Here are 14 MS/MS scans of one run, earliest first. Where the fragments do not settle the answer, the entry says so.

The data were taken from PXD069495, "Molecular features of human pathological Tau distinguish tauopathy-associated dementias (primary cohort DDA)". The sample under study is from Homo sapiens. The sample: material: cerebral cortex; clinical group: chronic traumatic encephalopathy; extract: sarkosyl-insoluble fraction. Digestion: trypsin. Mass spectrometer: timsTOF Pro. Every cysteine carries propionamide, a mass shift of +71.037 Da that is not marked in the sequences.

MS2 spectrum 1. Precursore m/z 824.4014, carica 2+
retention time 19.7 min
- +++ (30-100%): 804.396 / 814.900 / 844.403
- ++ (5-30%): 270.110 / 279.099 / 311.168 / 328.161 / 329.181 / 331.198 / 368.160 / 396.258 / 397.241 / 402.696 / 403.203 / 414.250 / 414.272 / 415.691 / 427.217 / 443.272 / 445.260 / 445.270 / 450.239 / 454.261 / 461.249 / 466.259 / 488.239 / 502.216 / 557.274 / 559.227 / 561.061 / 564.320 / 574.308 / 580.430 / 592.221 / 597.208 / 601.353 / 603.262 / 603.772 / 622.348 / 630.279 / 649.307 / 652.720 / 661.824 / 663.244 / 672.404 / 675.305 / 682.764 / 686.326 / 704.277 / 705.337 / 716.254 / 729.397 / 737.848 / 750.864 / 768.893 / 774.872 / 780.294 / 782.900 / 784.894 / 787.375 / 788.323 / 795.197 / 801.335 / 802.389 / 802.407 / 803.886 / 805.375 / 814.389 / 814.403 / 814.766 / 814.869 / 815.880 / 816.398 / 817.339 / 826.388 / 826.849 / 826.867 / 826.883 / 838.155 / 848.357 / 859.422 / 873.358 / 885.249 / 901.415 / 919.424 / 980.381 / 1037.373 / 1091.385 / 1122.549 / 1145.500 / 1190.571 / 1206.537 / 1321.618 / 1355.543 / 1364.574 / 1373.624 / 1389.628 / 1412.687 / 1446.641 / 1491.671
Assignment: LQSIGTEN[Deamidated]TEENRR (confidence 85%)
PTMs: deamidation on N8
Intensity explained: 25%
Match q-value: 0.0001
Annotated peaks: y3 445.26, y4 574.31, y6 804.40, y7 919.42, y10 1206.54, y10^2+ 603.77, b3 329.18, b8 844.40, y4-NH3 557.27, y5-NH3 686.33, y6-NH3 787.38, y7-H2O 901.42, y12-NH3 1389.63, b3-H2O 311.17, b8-H2O 826.39, precursor-NH3^2+ 815.88

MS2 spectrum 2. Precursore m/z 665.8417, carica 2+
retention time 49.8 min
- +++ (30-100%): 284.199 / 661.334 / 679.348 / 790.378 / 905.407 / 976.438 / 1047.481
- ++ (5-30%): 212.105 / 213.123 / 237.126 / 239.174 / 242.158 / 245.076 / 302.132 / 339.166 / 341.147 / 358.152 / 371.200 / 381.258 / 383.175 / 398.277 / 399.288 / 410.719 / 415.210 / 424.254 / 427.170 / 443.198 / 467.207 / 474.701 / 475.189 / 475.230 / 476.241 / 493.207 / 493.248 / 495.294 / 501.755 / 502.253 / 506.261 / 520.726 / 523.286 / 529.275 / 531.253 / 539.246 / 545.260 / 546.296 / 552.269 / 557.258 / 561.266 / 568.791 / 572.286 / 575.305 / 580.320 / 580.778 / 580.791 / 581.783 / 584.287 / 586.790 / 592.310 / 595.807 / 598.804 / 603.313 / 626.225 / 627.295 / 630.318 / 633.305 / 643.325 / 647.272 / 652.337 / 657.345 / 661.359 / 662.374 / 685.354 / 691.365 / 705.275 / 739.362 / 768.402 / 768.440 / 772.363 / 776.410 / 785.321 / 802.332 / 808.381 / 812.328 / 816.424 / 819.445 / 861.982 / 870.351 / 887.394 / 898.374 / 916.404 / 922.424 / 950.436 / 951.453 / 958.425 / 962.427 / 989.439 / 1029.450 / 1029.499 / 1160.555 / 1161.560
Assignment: GILAADES[Dehydrated]VGSMAK (confidence 70%); GILAADE[Dehydrated]SVGSMAK (confidence 15%)
Positional isomers that this scan does not fully resolve.
Annotated peaks for the first candidate: y5 493.25, y6 592.31, y7 661.33, y8 790.38, y9 905.41, y10 976.44, y11 1047.48, y12 1160.56, y12^2+ 580.78, b3 284.20, b8 739.36, y5-H2O 475.23, y7-H2O 643.33, y8-H2O 772.36, y9-H2O 887.39, y10-H2O 958.43, y11-H2O 1029.45, b6-H2O 523.29, b7-H2O 652.34, internal DE 245.08, y12 isotope 1161.56

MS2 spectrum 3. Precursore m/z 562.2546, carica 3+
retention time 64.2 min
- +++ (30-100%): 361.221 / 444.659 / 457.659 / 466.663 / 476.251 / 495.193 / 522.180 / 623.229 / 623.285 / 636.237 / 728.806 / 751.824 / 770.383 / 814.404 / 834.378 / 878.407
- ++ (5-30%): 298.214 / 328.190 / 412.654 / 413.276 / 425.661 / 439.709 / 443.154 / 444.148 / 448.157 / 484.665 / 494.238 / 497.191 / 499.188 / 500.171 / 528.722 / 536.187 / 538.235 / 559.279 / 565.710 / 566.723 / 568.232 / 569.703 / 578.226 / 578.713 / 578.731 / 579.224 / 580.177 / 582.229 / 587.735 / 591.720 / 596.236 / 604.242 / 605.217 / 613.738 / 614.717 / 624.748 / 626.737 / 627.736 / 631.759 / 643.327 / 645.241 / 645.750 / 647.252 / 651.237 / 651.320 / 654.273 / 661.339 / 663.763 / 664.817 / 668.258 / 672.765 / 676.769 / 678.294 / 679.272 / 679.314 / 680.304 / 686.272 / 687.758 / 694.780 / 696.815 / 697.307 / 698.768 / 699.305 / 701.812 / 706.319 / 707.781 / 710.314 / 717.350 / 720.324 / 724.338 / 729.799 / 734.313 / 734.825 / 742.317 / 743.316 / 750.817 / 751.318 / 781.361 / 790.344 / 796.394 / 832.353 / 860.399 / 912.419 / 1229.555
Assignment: AILVDLEPGTM[Oxidation]DSVR plus an iron(III) ion in place of three protons (+52.911 Da), site not determined (confidence 90%)
Annotated peaks: y3 361.22, y4 476.25, y5 623.29, y6 724.34, y7 781.36, y8 878.41, y8^2+ 439.71, y13^2+ 750.82, b3 298.21, y6-H2O 706.32, y8-CH4SO 814.40, y8-H2O 860.40, y11-NH3^2+ 636.24

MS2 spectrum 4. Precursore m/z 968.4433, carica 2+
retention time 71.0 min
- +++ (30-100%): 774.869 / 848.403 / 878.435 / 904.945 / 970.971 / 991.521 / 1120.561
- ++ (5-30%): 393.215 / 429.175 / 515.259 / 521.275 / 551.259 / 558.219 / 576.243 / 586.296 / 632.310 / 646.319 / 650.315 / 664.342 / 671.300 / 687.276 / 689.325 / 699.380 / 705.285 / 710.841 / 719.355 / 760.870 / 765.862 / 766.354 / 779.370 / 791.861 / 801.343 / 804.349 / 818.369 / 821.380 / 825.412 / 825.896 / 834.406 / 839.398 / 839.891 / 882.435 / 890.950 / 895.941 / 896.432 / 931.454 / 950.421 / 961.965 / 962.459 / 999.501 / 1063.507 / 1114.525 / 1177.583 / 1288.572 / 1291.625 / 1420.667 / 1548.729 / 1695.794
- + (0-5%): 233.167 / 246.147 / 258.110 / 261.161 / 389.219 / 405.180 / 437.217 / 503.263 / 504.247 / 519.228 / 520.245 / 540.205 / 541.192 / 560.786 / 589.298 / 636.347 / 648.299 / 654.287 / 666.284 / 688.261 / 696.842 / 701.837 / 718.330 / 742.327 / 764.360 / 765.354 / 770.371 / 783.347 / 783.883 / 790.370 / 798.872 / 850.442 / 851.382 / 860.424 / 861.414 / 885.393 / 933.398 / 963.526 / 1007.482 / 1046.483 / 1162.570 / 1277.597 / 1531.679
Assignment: FSGLDQCDGGWLADGS[Dehydrated]VR (confidence 20%); FSGLDQCDGGWLAD[Dehydrated]GSVR (confidence 20%)
Positional isomers that this scan does not fully resolve.
Annotated peaks for the first candidate: y5 515.26, y6 586.30, y7 699.38, y10 999.50, y11 1114.53, y12 1288.57, y14 1531.68, y16^2+ 851.38, b5 520.25, b6 648.30, b7-H2O 804.35

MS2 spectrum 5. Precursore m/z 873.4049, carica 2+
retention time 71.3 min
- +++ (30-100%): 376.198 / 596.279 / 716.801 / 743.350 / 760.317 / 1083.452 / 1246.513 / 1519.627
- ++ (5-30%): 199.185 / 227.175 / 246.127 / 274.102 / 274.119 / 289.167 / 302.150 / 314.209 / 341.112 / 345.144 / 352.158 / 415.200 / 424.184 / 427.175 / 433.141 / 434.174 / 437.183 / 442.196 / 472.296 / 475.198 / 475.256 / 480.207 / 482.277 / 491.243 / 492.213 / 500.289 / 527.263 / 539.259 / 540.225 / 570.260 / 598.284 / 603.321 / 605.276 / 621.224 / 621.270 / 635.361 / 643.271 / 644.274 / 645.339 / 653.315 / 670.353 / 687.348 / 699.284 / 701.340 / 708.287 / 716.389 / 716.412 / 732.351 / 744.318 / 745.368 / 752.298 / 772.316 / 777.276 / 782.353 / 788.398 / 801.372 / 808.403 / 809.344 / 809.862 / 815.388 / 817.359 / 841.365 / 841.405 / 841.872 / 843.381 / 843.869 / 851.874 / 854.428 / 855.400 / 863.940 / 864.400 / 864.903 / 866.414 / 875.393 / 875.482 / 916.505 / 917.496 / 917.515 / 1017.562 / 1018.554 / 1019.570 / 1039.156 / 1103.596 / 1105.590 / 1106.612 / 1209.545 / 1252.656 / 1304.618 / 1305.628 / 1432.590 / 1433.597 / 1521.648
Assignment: LISWYDNE[Dehydrated]FGYSNR (confidence 60%); LISWYD[Dehydrated]NEFGYSNR (confidence 30%)
Positional isomers that this scan does not fully resolve.
Annotated peaks for the first candidate: y3 376.20, y4 539.26, y5 596.28, y6 743.35, y9 1083.45, y10 1246.51, y11 1432.59, y11^2+ 716.80, y12 1519.63, y12^2+ 760.32, b2 227.18, b3 314.21, b4 500.29, y11-NH3^2+ 708.29, b4-H2O 482.28, b5-H2O 645.34, b7-NH3 875.39, a4 472.30, precursor-H2O^2+ 864.40, internal SW 274.12, internal DNE[Dehydrated] 341.11, internal SWY 437.18, precursor-H2O^2+ isotope 864.90, y11 isotope 1433.60

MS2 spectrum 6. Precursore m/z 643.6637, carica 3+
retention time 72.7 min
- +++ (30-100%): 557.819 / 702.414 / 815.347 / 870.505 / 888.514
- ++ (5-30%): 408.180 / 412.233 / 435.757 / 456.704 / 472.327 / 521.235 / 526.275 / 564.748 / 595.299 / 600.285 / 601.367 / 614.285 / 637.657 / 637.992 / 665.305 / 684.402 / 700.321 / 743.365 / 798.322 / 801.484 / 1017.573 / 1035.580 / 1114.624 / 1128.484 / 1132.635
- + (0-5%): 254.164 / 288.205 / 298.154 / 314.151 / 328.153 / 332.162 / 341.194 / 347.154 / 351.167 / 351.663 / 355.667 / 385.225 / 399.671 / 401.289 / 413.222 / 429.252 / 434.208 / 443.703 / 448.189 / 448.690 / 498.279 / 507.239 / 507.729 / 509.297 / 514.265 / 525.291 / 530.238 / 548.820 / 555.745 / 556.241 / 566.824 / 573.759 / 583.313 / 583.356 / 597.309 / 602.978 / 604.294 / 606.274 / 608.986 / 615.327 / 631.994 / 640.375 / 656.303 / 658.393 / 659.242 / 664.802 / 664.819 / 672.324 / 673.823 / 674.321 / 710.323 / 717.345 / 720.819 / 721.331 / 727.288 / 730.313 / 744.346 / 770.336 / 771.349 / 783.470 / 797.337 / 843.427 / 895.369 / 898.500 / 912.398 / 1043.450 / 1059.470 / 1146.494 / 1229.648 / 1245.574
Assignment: RPSANCDPFS[Dehydrated]VTEALIR (confidence 90%)
PTMs: dehydration on S10
Intensity explained: 77%
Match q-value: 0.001
Annotated peaks: y2 288.21, y3 401.29, y4 472.33, y5 601.37, y6 702.41, y7 801.48, y8 870.51, y8^2+ 435.76, y9 1017.57, y9^2+ 509.30, y10 1114.62, y10^2+ 557.82, y11 1229.65, y11^2+ 615.33, b2 254.16, b3 341.19, b4 412.23, b5 526.28, b6 700.32, b7 815.35, b7^2+ 408.18, b8 912.40, b8^2+ 456.70, b9 1059.47, b9^2+ 530.24, b10 1128.48, b10^2+ 564.75, b11^2+ 614.29, b12^2+ 664.80, y5-H2O 583.36, y6-H2O 684.40, y7-H2O 783.47, y10-H2O^2+ 548.82, b7-H2O 797.34, b7-NH3 798.32, b7-NH3^2+ 399.67, b8-NH3 895.37, b8-NH3^2+ 448.19, b9-H2O^2+ 521.24, b10-H2O^2+ 555.75, b10-NH3^2+ 556.24, b12-NH3^2+ 656.30, b13-NH3^2+ 720.82, a5 498.28, a6 672.32, precursor-H2O^3+ 637.66, precursor-NH3^3+ 637.99, internal PFS[Dehydrated] 314.15, internal PFS[Dehydrated]V 413.22, internal PFS[Dehydrated]VT 514.27, internal PSANCD 659.24, b8-NH3^2+ isotope 448.69

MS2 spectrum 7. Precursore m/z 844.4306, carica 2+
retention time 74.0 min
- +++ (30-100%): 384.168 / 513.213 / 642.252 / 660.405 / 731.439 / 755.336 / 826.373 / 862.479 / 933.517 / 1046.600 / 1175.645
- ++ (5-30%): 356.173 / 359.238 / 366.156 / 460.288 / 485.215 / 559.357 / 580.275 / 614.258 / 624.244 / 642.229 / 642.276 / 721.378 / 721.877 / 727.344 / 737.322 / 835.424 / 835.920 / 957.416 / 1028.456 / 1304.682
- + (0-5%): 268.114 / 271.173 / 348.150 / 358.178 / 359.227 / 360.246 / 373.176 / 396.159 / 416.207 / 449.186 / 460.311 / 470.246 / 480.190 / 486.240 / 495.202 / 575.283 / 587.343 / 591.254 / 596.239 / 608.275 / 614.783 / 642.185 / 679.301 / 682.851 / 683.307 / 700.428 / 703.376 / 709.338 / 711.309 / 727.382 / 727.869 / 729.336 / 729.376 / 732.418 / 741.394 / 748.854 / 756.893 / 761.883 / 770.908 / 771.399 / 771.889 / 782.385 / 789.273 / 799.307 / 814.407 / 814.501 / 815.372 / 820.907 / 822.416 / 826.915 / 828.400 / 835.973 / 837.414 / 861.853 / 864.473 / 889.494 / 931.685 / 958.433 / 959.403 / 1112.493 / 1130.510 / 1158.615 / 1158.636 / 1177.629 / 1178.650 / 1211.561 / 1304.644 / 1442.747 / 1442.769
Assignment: YTPEEIAMATVTALR plus a sodium ion in place of a proton (+21.982 Da), site not determined (confidence 90%)
Annotated peaks: y3 359.24, y4 460.29, y5 559.36, y6 660.41, y7 731.44, y8 862.48, y9 933.52, y10 1046.60, y11 1175.65, b5 642.23, b7 826.37, y2-NH3 271.17, y11-NH3 1158.62, b6-H2O 737.32, precursor-H2O^2+ 835.42, precursor-NH3^2+ 835.92

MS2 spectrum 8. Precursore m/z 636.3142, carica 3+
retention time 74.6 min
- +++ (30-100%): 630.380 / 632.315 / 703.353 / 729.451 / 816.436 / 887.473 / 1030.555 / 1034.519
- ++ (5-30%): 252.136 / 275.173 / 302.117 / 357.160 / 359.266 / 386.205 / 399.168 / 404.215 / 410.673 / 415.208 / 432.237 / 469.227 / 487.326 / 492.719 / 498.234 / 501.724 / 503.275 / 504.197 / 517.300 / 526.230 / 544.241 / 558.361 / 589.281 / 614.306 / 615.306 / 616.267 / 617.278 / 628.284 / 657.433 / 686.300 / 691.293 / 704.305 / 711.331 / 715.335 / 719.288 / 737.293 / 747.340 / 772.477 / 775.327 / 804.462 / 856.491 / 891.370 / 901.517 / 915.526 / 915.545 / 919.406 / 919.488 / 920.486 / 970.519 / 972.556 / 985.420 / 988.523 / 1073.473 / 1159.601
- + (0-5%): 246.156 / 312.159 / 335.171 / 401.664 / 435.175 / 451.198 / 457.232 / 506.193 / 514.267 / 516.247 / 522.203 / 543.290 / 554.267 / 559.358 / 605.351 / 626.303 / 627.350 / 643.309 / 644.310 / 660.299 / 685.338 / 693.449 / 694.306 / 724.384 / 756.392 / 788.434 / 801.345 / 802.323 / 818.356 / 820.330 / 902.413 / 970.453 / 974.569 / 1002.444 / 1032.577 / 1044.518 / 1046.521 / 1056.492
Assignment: [Formyl]-AVCMLSNTTAIAEAWAR (confidence 70%)
Annotated peaks: y2 246.16, y3 432.24, y4 503.28, y4^2+ 252.14, y5 632.32, y6 703.35, y7 816.44, y8 887.47, y9 988.52, b4 504.20, b5 617.28, b6 704.31, b7 818.36, b8 919.41, y3-NH3 415.21, y5-H2O 614.31, y6-H2O 685.34, y9-H2O 970.52, b6-H2O 686.30, b9-H2O 1002.44, b10-H2O 1073.47, a5 589.28

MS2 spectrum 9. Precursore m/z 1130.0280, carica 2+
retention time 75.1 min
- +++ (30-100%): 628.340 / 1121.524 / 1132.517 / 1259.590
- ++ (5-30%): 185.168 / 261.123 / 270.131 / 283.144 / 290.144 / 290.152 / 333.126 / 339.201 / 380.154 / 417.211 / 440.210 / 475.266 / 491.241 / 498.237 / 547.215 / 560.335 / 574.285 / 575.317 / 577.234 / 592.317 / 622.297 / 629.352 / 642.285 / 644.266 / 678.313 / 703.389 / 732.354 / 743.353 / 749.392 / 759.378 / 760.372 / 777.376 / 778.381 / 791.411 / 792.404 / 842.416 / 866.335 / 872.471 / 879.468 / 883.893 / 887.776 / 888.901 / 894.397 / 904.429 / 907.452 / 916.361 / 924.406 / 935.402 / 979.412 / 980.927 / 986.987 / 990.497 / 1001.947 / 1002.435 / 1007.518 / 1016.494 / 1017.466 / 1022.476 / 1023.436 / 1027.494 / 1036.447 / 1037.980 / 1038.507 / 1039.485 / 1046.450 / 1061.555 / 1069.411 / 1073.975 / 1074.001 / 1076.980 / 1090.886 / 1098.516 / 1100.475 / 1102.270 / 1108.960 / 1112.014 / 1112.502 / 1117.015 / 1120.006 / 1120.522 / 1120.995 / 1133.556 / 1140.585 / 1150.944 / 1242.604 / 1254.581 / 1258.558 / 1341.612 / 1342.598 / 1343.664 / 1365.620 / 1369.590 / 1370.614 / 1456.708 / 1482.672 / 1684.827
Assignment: DLYANTVLS[Formyl]GGTTM[Oxidation]YPGIADR (confidence 35%)
Annotated peaks: y2 290.14, y6 628.34, y7 791.41, y9 1039.49, y12 1254.58, y13 1369.59, y14 1482.67, b6 678.31, b7 777.38, y9-NH3 1022.48, y11-CH4SO 1133.56, b7-H2O 759.38, precursor-NH3^2+ 1121.52, internal PGIA 339.20

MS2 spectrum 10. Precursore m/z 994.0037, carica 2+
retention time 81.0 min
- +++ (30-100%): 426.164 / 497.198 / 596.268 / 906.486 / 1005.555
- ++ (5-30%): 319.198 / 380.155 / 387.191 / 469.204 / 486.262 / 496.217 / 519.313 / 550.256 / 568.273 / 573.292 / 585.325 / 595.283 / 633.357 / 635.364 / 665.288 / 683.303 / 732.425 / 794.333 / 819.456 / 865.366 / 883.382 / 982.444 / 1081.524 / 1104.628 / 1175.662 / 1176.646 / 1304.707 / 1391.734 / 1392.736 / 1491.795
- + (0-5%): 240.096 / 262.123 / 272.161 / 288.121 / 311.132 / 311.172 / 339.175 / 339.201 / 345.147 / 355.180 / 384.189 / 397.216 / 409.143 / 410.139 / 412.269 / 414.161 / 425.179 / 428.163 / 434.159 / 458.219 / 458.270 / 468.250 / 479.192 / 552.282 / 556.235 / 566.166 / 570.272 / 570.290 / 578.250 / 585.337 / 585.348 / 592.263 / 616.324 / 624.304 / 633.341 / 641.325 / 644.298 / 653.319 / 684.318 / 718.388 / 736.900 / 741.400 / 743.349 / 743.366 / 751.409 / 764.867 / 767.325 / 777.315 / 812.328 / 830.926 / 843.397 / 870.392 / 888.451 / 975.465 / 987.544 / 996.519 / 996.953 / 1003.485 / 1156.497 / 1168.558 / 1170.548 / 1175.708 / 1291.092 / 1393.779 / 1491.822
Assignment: EQAN[Ammonia-loss]AVSEAVVSSVNTVATK (confidence 70%)
Annotated peaks: y3 319.20, y5 519.31, y6 633.36, y7 732.43, y8 819.46, y9 906.49, y10 1005.56, y11 1104.63, y12 1175.66, y13 1304.71, y14 1391.73, b4 426.16, b5 497.20, b6 596.27, b7 683.30, b9 883.38, b10 982.44, b11 1081.52, b12 1168.56, y6-NH3 616.32, y10-H2O 987.54, y15-H2O^2+ 736.90, b2-H2O 240.10, b3-H2O 311.13, b5-H2O 479.19, b6-H2O 578.25, b7-H2O 665.29, b8-H2O 794.33, b9-H2O 865.37, a5 469.20, a6 568.27, internal TVA 272.16, internal SEA 288.12, y14 isotope 1392.74

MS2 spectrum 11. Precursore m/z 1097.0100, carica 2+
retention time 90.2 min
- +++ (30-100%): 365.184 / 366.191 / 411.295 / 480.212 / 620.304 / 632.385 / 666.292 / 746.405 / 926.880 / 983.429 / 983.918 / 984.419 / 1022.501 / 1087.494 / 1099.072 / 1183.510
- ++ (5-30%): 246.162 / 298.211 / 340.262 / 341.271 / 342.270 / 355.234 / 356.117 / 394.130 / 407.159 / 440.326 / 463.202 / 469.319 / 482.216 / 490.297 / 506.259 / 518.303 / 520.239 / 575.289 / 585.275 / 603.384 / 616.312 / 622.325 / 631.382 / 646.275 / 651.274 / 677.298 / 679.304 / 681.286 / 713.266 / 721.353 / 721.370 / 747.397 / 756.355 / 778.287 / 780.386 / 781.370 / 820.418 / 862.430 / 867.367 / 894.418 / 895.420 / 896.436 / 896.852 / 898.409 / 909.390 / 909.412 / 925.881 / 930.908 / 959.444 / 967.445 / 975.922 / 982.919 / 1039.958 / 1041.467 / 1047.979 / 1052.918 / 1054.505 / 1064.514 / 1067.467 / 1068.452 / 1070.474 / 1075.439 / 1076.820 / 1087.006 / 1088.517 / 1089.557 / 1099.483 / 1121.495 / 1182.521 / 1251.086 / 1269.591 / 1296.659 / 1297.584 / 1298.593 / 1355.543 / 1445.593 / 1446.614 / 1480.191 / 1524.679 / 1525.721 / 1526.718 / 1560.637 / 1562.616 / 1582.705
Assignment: no confident match

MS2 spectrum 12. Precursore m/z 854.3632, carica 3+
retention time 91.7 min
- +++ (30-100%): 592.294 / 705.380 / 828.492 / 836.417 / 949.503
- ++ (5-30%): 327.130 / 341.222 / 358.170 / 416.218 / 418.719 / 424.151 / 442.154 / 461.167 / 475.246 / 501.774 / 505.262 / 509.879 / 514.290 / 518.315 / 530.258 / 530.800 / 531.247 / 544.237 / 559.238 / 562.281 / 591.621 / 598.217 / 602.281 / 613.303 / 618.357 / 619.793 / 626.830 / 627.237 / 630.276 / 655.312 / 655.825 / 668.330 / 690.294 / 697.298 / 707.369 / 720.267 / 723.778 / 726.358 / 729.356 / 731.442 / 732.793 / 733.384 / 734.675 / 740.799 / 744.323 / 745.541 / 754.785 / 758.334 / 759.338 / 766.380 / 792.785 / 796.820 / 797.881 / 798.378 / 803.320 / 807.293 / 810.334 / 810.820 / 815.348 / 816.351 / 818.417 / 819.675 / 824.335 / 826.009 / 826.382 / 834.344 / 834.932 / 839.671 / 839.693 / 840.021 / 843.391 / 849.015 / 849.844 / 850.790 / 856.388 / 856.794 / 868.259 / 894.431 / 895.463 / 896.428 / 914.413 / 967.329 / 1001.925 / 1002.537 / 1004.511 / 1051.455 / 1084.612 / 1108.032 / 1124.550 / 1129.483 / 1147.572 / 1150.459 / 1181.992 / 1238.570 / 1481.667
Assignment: AEGSDVANAVLDGADCIMLSGETAK + an iron(III) ion in place of three protons (+52.911 Da) (site open) (confidence 90%)
Annotated peaks: y5 505.26, y6 592.29, y7 705.38, y8 836.42, y8^2+ 418.72, y9 949.50, y9^2+ 475.25, y10^2+ 562.28, y11 1238.57, y11^2+ 619.79, y12^2+ 655.31, y15^2+ 824.34, y19^2+ 1001.93, y20^2+ 1051.46, b6 559.24, b7 630.28, b8 744.32, b9 815.35, b10 914.41, y8-H2O 818.42, b4-H2O 327.13, b5-H2O 442.15, b10-H2O 896.43, a7 602.28

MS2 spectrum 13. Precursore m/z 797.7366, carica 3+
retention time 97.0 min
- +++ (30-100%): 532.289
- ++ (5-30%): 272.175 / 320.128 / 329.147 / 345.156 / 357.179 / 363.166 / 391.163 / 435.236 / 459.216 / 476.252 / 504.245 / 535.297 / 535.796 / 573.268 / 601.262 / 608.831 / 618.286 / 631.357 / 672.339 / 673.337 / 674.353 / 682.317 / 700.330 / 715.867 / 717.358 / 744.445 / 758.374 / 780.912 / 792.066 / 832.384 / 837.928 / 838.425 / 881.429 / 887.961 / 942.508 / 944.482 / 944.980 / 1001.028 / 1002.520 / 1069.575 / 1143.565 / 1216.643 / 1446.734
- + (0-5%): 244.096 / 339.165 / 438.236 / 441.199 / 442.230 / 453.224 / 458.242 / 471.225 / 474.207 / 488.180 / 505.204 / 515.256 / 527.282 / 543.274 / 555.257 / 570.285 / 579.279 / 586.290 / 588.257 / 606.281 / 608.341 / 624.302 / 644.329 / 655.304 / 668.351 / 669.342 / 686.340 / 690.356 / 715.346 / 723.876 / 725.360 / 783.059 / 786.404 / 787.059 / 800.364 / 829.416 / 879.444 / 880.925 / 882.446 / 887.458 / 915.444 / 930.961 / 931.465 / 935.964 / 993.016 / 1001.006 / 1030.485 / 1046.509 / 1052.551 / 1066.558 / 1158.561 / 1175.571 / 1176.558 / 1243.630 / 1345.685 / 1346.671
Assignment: FDGALNVDLTEFQT[Dehydrated]NLVPYPR (confidence 70%)
Annotated peaks: y2 272.18, y3 435.24, y4 532.29, y5 631.36, y6 744.45, y9 1069.58, y9^2+ 535.30, y10 1216.64, y10^2+ 608.83, y11 1345.69, y11^2+ 673.34, y12 1446.73, y12^2+ 723.88, y14^2+ 837.93, y15^2+ 887.46, y16^2+ 944.48, y17^2+ 1001.03, b3 320.13, b4 391.16, b5 504.25, b6 618.29, b7 717.36, b8 832.38, b10 1046.51, b11 1175.57, y4-NH3 515.26, y9-NH3 1052.55, y12-NH3^2+ 715.35, y14-NH3^2+ 829.42, y16-NH3^2+ 935.96, b6-NH3 601.26, b7-NH3 700.33, a4 363.17, a5 476.25, precursor-NH3^3+ 792.07, internal NVD 329.15, internal DGAL 357.18, internal LNVD 442.23, y14^2+ isotope 838.43, y15^2+ isotope 887.96

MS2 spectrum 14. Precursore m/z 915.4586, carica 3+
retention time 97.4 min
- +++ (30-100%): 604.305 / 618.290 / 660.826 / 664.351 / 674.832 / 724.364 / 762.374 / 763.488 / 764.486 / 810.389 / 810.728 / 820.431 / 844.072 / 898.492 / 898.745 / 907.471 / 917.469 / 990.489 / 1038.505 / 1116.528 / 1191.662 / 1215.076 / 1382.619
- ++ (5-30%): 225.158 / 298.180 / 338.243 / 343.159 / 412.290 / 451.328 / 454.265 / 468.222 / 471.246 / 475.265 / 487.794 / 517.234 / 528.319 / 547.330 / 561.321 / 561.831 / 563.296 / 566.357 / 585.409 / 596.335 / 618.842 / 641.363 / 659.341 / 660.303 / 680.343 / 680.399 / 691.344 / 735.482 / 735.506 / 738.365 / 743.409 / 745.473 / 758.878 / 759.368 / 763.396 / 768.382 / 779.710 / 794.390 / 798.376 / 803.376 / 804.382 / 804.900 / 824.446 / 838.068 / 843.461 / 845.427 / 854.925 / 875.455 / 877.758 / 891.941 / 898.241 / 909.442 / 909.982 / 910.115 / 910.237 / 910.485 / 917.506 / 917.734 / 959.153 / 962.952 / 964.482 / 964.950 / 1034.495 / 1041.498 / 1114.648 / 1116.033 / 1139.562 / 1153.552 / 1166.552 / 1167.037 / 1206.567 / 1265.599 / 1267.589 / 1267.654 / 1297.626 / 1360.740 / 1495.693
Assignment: LTTPTYGDLNHLVSATMSGVTTCLR and a sodium ion in place of a proton (+21.982 Da), position not fixed by the fragments (confidence 90%)
Annotated peaks: y4 563.30, y5 664.35, y7 820.43, y8 907.47, y9 1038.51, y10 1139.56, y12 1297.63, y19^2+ 1034.50, y20^2+ 1116.03, y21^2+ 1166.55, y22^2+ 1215.08, y22^3+ 810.39, y23^2+ 1265.60, y23^3+ 844.07, y24^3+ 877.76, b11^2+ 618.29, b12^2+ 674.83, b13^2+ 724.36, b18^2+ 962.95, y22-NH3^2+ 1206.57, b3-H2O 298.18, b6-H2O 659.34, b14-H2O^2+ 758.88, b14-NH3^2+ 759.37, b15-H2O^2+ 794.39, precursor-H2O^3+ 909.44, y22^3+ isotope 810.73, y20^2+ isotope 1116.53